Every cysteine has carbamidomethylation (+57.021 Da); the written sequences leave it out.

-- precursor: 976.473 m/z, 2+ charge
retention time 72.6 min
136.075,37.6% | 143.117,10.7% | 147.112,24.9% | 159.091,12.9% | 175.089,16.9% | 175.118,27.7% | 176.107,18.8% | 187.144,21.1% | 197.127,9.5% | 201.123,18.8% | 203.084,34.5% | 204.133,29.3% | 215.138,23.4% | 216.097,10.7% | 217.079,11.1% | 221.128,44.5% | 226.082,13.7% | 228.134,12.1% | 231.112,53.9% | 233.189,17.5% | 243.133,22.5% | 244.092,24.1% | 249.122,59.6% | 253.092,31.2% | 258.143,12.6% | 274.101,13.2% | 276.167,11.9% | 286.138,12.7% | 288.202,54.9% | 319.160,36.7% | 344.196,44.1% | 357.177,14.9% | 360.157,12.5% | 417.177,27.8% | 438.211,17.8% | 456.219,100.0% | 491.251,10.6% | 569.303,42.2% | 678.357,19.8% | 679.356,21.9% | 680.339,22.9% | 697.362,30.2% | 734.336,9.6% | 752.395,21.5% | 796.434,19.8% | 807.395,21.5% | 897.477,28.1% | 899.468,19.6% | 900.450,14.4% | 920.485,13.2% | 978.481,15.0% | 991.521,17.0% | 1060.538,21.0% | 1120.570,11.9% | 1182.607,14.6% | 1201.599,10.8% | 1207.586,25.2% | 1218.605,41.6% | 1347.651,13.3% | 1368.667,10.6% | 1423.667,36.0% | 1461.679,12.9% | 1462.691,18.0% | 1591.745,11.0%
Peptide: FTIENEGTYTVQIHDGK
Estimated confidence: confident, 99%
Other possibilities: none close
Modifications: none
Elemental formula: C86H130N22O30
Calculated mass: 1950.9323 Da
Cleavages seen: 13 of 16
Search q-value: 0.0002
Neutral mass: 1950.931 Da
Order taken from the database: F1-T2, I3-E4, G7-T8
Ion assignments:
456.219,y4
249.122,b2
231.112,b2-H2O
221.128,a2
344.196,b3-H2O
569.303,y5
1218.605,y11
136.075,immonium Y
319.160,y3
253.092,HD internal
697.362,y6
204.133,y2
897.477,y8
147.112,y1
244.092,EN internal
215.138,TI internal
680.339,y6-NH3
243.133,IE internal
679.356,y6-H2O
187.144,TI-CO internal
1060.538,y9
796.434,y7
201.123,TV internal
1462.691,y13 iso1
438.211,y4-H2O
357.177,IEN internal
226.082,EN-H2O internal
1347.651,y12
1461.679,y13
228.134,VQ internal
216.097,EN-CO internal
491.251,b4
734.336,b6
197.127,TI-H2O internal

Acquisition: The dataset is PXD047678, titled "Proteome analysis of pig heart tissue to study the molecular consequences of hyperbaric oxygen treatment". The biological material was derived from Sus scrofa domesticus. Recorded for this sample: material: heart tissue (left ventricle); treatment: control (normobaric ventilation); extract: Triton X-100 insoluble pellet (myofilaments). The proteins underwent trypsin digestion. Spectra were recorded on Q Exactive using HCD fragmentation.